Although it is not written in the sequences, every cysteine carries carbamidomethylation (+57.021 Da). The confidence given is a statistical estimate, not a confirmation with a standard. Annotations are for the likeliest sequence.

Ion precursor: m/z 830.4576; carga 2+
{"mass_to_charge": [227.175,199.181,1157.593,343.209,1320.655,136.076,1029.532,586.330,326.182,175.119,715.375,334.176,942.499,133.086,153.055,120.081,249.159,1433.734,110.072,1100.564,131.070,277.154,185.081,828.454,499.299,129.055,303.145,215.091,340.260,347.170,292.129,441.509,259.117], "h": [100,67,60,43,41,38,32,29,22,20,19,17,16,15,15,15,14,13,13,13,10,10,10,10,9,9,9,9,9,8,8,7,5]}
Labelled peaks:
* 136.076 = immonium Y
* 175.119 = y1+
* 199.181 = a2+
* 227.175 = b2+
* 249.159 = int. IY-CO
* 277.154 = int. IY
* 292.129 = int. YGA
* 326.182 = y3-NH3+
* 334.176 = int. IYG
* 340.260 = b3+
* 343.209 = y3+
* 499.299 = y5+
* 586.330 = y6+
* 715.375 = y7+
* 828.454 = y8+
* 942.499 = y9+
* 1029.532 = y10+
* 1100.564 = y11+
* 1157.593 = y12+
* 1320.655 = y13+
* 1433.734 = y14+
Call: LLIYGASNLESGVPAR
Confidence in the match: 99%
Lower-ranked matches: none close
Modifications: none; Elemental formula: C74H122N20O23; Error: +0.9 ppm; Taxon: Rattus norvegicus; Neutral mass: 1658.901 Da; Stretches of unproven order: G12-V13, P14-A15

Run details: Biological source: Rattus norvegicus. Conditions of this sample: method: nanoLC-MS/MS, data-dependent acquisition, label-free. Proteins were cut into peptides with trypsin.